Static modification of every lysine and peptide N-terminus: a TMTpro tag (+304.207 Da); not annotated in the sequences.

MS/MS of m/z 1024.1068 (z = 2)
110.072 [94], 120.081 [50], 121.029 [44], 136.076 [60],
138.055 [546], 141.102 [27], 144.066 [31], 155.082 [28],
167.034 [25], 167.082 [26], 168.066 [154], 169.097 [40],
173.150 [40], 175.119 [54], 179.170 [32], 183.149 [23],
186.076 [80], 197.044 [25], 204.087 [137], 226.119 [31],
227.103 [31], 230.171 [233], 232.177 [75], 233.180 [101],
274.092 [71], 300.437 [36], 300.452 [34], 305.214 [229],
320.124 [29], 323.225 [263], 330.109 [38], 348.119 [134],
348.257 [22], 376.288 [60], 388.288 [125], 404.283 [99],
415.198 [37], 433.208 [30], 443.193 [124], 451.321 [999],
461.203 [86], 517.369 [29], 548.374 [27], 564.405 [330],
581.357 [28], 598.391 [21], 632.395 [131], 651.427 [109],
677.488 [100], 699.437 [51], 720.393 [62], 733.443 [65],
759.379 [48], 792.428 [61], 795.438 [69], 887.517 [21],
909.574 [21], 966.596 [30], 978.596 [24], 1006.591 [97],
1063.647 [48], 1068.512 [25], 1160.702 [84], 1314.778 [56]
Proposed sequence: VLDTPGPPGPITFK, confident, 99%
PTMs: only the fixed ones
Chemical formula: C84[13C]14H157N17[15N]4O25
Monoisotopic mass: 2046.2011 Da
Explained intensity: 34%
Bonds covered: 11 of 13
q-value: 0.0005
Taxon: Homo sapiens
Observed mass: 2046.199 Da
Residues the ladder does not order: P5-G6, P10-I11
Peak annotations:
451.321: y1+ +K
598.391: y2+ +F
699.437: y3+ +T
909.574: y5+ +PI
966.596: y6+ +G
1063.647: y7+ +P
1160.702: y8+ +P
1314.778: y10+ +PG
404.283: b1+ +V
517.369: b2+ +L
632.395: b3+ +D
733.443: b4+ +T
887.517: b6+ +PG
581.357: y2-NH3+
376.288: a1+
120.081: Imm-F
305.214: tag ion

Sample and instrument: The sample derives from Homo sapiens. Recorded for this sample: material: left ventricular myocardium. Proteins were cut into peptides with trypsin. The measurements were made on Q Exactive HF-X. These are deconvoluted peaks, so an ion of higher charge, the precursor included, can appear at its 1+ m/z.